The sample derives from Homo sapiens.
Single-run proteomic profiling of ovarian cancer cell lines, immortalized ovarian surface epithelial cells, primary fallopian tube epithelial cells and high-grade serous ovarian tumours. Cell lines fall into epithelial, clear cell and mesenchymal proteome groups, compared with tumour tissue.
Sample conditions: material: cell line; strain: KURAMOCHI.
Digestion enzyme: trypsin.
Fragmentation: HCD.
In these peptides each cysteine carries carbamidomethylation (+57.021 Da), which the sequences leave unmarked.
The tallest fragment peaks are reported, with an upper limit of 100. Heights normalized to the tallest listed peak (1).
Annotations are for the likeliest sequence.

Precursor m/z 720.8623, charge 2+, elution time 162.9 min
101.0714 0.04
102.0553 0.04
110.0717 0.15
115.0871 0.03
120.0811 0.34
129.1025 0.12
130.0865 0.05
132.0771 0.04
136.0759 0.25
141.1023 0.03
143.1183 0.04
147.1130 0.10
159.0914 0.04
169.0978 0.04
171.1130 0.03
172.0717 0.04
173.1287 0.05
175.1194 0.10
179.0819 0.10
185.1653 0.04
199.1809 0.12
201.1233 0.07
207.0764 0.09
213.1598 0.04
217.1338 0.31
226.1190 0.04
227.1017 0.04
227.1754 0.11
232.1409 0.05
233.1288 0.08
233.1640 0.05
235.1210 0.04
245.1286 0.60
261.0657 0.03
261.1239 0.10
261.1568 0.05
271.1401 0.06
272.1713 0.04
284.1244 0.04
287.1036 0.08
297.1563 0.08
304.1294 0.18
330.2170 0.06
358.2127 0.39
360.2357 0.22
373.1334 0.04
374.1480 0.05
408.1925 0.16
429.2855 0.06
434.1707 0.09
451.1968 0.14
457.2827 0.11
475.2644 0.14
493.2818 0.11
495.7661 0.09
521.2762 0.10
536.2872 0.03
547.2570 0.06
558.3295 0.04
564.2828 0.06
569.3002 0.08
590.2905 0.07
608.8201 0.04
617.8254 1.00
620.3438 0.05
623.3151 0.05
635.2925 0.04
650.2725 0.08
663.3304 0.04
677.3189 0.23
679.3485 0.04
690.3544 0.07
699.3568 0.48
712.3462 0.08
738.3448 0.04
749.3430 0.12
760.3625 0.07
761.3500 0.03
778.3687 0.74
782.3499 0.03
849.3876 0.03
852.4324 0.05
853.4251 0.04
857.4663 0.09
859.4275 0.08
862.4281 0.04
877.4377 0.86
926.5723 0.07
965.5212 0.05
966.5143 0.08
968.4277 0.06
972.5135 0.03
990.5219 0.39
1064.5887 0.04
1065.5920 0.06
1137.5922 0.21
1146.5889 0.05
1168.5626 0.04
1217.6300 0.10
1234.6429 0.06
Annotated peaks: 120.0811 is immonium F | 129.1025 is y1-H2O | 130.0865 is y1-NH3 | 136.0759 is immonium Y | 147.1130 is y1 | 173.1287 is int. VT-CO | 179.0819 is a1 | 185.1653 is int. IV-CO | 201.1233 is int. VT | 207.0764 is b1 | 213.1598 is int. IV | 217.1338 is int. PF-CO | 245.1286 is int. PF | 304.1294 is b2 | 358.2127 is int. PFI | 360.2357 is y3 | 451.1968 is b3 | 457.2827 is int. PFIV | 475.2644 is y4 | 495.7661 is y9^2 | 536.2872 is a4 | 558.3295 is int. PFIVT | 564.2828 is b4 | 569.3002 is y10^2 | 590.2905 is y5 | 608.8201 is y11-H2O^2 | 617.8254 is y11^2 | 677.3189 is y6 | 712.3462 is prec-NH3^2 | 760.3625 is y7-H2O | 761.3500 is y7-NH3 | 778.3687 is y7 | 859.4275 is y8-H2O | 877.4377 is y8 | 972.5135 is y9-H2O | 990.5219 is y9 | 1137.5922 is y10 | 1234.6429 is y11
Sequence: (+43.01)-YPFIVTSDDGRK [secure]
PTMs: carbamylation on the N-terminus; Calculated monoisotopic mass: 1439.7045 Da; Precursor error: +3.9 ppm; Bond coverage: 10 of 11; Neutral mass: 1439.710 Da; Residues the ladder does not order: G10-R11